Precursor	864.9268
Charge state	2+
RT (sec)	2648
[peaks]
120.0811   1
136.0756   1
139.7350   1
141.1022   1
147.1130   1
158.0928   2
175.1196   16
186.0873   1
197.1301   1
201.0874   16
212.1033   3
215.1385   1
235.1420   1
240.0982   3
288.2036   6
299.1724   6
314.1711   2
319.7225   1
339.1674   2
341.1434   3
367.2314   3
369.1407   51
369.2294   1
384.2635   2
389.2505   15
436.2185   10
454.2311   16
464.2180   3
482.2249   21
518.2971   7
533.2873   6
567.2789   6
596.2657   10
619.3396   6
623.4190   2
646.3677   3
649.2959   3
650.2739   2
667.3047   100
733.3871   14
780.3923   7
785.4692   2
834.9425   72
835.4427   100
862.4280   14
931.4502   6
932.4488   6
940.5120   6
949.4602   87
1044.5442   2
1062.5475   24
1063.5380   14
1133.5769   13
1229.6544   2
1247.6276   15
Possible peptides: {"(-17.03)-QGAEINAISENTETLR": "99%"}
Chemical formula: C71H117N21O29; Organism: Homo sapiens; Observed mass: 1727.839 Da; Residues whose order the peaks leave open: Q1-A3
Ions assigned:
158.09 y1-NH3
175.12 y1
186.09 int(NA)
197.13 int(TL-H2O)
201.09 int(AE)
212.10 a3
215.14 int(TL)
240.10 b3
288.20 y2
299.17 int(INA)
314.17 int(AEI)
341.14 a4
369.14 b4
389.25 y3
454.23 a5
464.22 b5-H2O
482.22 b5
518.30 y4
596.27 b6
619.34 y5
649.30 b7-H2O
650.27 b7-NH3
667.30 b7
733.39 y6
780.39 b8
862.43 y7
931.45 y8-H2O
932.45 y8-H2O+i
949.46 y8
1044.54 y9-H2O
1062.55 y9
1133.58 y10
1247.63 y11

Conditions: Source organism: Homo sapiens. Fragmentation was carried out by HCD.